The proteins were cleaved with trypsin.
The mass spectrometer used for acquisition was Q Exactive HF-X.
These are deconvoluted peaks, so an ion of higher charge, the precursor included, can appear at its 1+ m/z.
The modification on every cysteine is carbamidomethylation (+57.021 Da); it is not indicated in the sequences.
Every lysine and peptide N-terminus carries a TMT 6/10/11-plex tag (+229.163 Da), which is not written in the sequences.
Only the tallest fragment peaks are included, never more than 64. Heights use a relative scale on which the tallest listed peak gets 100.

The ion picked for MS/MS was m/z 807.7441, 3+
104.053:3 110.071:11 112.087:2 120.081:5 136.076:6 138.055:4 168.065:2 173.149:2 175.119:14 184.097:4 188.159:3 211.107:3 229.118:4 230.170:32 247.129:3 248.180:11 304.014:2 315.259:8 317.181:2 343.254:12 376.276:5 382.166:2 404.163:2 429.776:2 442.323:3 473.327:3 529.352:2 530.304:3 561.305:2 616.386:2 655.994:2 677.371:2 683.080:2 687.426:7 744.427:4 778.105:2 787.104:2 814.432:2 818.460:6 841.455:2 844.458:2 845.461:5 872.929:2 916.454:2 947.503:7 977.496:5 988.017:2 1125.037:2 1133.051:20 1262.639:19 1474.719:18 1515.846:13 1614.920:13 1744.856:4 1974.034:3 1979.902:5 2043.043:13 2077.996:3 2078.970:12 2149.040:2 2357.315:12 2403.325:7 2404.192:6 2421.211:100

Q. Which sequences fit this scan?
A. IVSSAMEPDREYHFGQAVR (99%)

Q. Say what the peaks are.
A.
- 104.053: imm M
- 110.071: imm H
- 112.087: imm R-NH3
- 120.081: imm F
- 136.076: imm Y
- 175.119: y1
- 230.170: cleaved tag
- 315.259: a1
- 343.254: b1
- 442.323: b2
- 529.352: b3
- 530.304: y5
- 616.386: b4
- 677.371: y6
- 687.426: b5
- 814.432: y7
- 818.460: b6
- 872.929: b13^2+
- 947.503: b7
- 977.496: y8
- 1262.639: y10
- 1474.719: y12
- 1744.856: b13
- 1979.902: y17
- 2078.970: y18
- 2421.211: precursor